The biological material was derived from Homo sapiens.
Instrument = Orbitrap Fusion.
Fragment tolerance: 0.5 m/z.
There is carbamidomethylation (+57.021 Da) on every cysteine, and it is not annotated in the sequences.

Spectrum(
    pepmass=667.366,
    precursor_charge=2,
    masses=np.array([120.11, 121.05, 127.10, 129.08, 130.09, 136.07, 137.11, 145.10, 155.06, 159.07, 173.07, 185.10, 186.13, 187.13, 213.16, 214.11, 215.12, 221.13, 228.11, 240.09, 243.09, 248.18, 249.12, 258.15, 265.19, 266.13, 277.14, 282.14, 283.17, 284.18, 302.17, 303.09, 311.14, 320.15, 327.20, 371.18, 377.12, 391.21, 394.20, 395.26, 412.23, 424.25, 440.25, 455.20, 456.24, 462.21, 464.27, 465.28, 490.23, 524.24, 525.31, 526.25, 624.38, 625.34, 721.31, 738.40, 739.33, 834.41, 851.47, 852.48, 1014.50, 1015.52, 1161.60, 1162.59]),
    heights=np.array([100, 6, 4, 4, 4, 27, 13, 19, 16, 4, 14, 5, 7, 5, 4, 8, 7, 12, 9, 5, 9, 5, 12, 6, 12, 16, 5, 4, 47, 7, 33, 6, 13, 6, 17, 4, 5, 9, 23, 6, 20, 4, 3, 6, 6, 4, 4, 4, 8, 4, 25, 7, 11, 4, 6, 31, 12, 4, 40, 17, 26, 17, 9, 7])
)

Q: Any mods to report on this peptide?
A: Yes. What should be reported: a heavy SILAC label on K11.

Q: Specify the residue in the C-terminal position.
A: Lysine (K).

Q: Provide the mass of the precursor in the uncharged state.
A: 1332.717 Da = 2 × (m/z − 1.00728).

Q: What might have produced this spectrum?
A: ATFYLNVLEQK(+8.01)
ID confidence: 0.99

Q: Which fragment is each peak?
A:
imm. F: 120.11
imm. Y: 136.07
a2: 145.10
y1 or b2-18: 155.06
b2: 173.07
y2-18: 265.19
y2-17: 266.13
y2: 283.17
b3-18: 302.17
b3: 320.15
y3-18: 394.20
y3: 412.23
a4: 455.20
b4-18: 465.28
y4: 525.31
y4 iso1: 526.25
y5: 624.38
y5 iso1: 625.34
y6-17: 721.31
y6: 738.40
y6 iso1: 739.33
y7-17: 834.41
y7: 851.47
y7 iso1: 852.48
y8: 1014.50
y8 iso1: 1015.52
y9: 1161.60